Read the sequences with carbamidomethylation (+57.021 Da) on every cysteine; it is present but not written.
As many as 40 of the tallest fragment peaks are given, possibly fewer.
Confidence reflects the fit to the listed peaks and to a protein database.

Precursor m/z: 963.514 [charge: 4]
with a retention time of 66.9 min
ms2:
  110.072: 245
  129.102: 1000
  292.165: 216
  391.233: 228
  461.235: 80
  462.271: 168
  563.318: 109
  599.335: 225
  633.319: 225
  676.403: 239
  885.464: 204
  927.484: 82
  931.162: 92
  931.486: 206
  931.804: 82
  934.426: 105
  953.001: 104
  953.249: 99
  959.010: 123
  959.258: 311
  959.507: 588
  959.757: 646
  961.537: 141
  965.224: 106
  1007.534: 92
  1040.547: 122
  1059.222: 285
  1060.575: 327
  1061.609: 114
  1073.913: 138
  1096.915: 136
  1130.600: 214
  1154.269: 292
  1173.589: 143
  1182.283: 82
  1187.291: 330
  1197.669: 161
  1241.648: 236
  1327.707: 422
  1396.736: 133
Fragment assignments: 461.24 -> y4 | 633.32 -> y6 | 934.43 -> y8 | 1327.71 -> y23(2+) | 885.46 -> y23(3+) | 931.16 -> y24(3+) | 1059.22 -> y28(3+) | 1096.92 -> y29(3+) | 1130.60 -> y30(3+) | 1154.27 -> y31(3+) | 1187.29 -> y32(3+) | 1241.65 -> y33(3+) | 931.49 -> y33(4+) | 292.17 -> b2 | 391.23 -> b3 | 462.27 -> b4 | 563.32 -> b5 | 676.40 -> b6 | 961.54 -> b9 | 1197.67 -> b11 | 599.34 -> b11(2+) | 129.10 -> y1-H2O | 959.01 -> p-H2O(4+) | 959.26 -> p-NH3(4+) | 110.07 -> H immonium | 959.51 -> p-NH3(4+)+i | 959.76 -> p-NH3(4+)+2i
Sequences that fit: {"KYVATLGVEVHPLVFHTNRGPIKFNVWDTAGQEK": "90%"}
Chemical formula: C178H272N48O48
Theoretical neutral mass: 3850.0319 Da
Bonds covered: 12 of 33
Species: Homo sapiens
Observed mass: 3850.027 Da

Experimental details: Sample organism: Homo sapiens. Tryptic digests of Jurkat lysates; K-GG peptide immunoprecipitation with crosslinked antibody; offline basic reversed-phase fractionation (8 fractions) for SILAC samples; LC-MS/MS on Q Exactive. Experimental condition: strain: Jurkat; extract: K-GG peptide immunoprecipitation; method: SILAC triple labelling (light/medium/heavy), basic reversed-phase fractionation; fraction: basic reversed-phase fraction 3. Cleavage enzyme: trypsin. Fragment ions were generated by HCD.